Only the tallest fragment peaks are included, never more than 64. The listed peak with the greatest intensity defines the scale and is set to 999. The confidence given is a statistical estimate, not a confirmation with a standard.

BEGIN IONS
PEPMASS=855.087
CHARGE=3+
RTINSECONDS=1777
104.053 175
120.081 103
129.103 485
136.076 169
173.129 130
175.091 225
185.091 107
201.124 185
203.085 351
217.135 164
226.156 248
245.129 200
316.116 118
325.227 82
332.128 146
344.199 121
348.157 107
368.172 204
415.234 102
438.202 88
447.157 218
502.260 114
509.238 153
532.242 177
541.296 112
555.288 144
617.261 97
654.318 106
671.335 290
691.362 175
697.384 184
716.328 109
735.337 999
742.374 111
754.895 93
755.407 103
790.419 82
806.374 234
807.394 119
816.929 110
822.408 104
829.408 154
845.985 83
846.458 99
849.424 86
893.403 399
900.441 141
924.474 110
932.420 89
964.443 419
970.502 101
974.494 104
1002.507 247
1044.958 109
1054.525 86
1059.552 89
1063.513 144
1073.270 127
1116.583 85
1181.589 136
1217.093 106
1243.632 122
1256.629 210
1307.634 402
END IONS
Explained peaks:
ion	m/z
y4	438.20
y5 +A	509.24
y7 +PE	735.34
y7^2+	368.17
y8 +A	806.37
y9 +S	893.40
y10 +A	964.44
y11 +V	1063.51
y13 +PF	1307.63
y13^2+	654.32
y18^2+	924.47
y20^2+ +GV	1002.51
b2 +MA	203.09
b3 +E	332.13
b4 +D	447.16
b6 +LG	617.26
b7 +V	716.33
b12	1256.63
y1-18	129.10
y7-64	671.34
y8-64	742.37
y9-64	829.41
y10-64	900.44
y13-64	1243.63
b21-18^2+	1054.53
a2	175.09
int PF-28	217.14
int PK	226.16
int PF	245.13
int AED	316.12
int PKV	325.23
int VPF	344.20
int PFVA	415.23
immonium M	104.05
immonium F	120.08
Ranked matches: {"MAEDLGVDTPKVPFVASAPEAM(+15.99)SGK": "confident"}
Mods: oxidation on M22
Cleavages seen: 14 of 24
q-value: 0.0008
Measured neutral mass: 2562.239 Da
Termini: one end was not made by the enzyme
Order taken from the database: M1-A2, D8-V12, P13-F14, P19-E20, M22-K25

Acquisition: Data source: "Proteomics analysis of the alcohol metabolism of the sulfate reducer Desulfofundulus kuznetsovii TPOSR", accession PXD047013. The sample under study is from Desulfofundulus sp. TPOSR. The sample: strain: TPOSR (DSM 110707); genome: GCF_011393055.1; material: cells; treatment: lactate (20 mM) as electron donor; time: mid-exponential phase. Peptides were generated by digestion with trypsin. Note that the data were acquired on Orbitrap Exploris 480 with HCD fragmentation.